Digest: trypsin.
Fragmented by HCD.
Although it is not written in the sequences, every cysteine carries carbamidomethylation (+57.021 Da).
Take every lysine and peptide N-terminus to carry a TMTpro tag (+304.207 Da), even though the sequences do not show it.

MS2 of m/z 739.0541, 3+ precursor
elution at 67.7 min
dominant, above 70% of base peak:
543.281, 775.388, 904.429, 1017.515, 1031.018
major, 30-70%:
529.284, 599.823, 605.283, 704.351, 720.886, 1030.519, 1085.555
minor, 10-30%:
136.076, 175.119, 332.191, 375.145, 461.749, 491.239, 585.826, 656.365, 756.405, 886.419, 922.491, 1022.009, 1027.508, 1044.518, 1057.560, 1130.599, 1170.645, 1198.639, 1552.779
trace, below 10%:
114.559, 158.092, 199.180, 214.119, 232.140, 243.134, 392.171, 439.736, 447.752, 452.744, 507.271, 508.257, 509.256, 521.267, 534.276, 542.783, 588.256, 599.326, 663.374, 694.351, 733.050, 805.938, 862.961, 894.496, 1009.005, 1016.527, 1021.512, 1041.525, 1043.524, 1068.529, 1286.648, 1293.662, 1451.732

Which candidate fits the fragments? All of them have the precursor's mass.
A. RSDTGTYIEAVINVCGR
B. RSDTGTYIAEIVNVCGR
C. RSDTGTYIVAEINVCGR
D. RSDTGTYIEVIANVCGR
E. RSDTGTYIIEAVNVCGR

Choice E (RSDTGTYIIEAVNVCGR).

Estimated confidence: secure
Explained peaks:
y8	904.429
y9	1017.515
b7^2	543.281
y7	775.388
b8^2	599.823
b10^2	720.886
b7	1085.555
y6	704.351
y5	605.283
b9^2	656.365
b3^2	332.191
immonium Y	136.076
b11^2	756.405
y10	1130.599
a7	1057.560
b8	1198.639
b6^2	461.749
a8	1170.645
y14	1552.779
b6	922.491
y3-17	375.145
y1	175.119
y8-18	886.419
y4	491.239
y3	392.171
b7-18^2	534.276
y11	1293.662
b7-17	1068.529
y5-17	588.256
internal IE	243.134
b13^2	862.961
a6	894.496
y9^2	509.256
y13	1451.732
b6-18^2	452.744
b3	663.374
b12^2	805.938
y2	232.140
internal VN	214.119
y1-17	158.092
precursor-18^3	733.050